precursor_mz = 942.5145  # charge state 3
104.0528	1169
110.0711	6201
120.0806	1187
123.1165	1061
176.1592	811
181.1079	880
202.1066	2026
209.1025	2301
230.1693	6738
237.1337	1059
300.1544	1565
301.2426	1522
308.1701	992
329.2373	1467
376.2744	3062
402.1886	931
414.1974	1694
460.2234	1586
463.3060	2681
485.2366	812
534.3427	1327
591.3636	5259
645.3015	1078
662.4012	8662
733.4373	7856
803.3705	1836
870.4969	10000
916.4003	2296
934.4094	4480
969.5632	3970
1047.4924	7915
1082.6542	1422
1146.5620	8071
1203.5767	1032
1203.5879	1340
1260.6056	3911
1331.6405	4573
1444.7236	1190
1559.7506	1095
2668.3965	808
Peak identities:
imm(M) 104.05
imm(H) 110.07
HA-CO internal 181.11
HA internal 209.10
whole tag 230.17
VH internal 237.13
AID internal 300.15
VHA internal 308.17
y1 376.27
b2 460.22
y2 463.31
y3 534.34
y4 591.36
b4 645.30
y5 662.40
y6 733.44
b6 803.37
y7 870.50
b7-H2O 916.40
b7 934.41
y8 969.56
b8 1047.49
y9 1082.65
b9 1146.56
b10 1203.59
b11 1260.61
b12 1331.64
b13 1444.72
b14 1559.75
Top candidate: [TMT6plex]-DDGQGTMLVGGAIDALIVHAAGASK[TMT6plex]
Probability: 99%
PTMs: a TMT 6/10/11-plex tag on the N-terminus and a TMT 6/10/11-plex tag on K25; Elemental formula: C116[13C]8H207N31[15N]2O39S; Calculated monoisotopic mass: 2824.5159 Da; Mass error: +2.1 ppm; Intensity explained: 89%; Cleavages seen: 20 of 24; From protein: Rap guanine nucleotide exchange factor 1 (NEMVEDRAFT_v1g110360, A7SA05); Taxon: Nematostella vectensis; Neutral mass: 2824.522 Da

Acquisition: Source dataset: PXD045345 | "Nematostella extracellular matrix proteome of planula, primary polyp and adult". In terms of species, the sample is from Nematostella vectensis. Recorded for this sample: material: decellularized mesoglea (extracellular matrix). The protease used was trypsin. What were the spectra measured on? Q Exactive.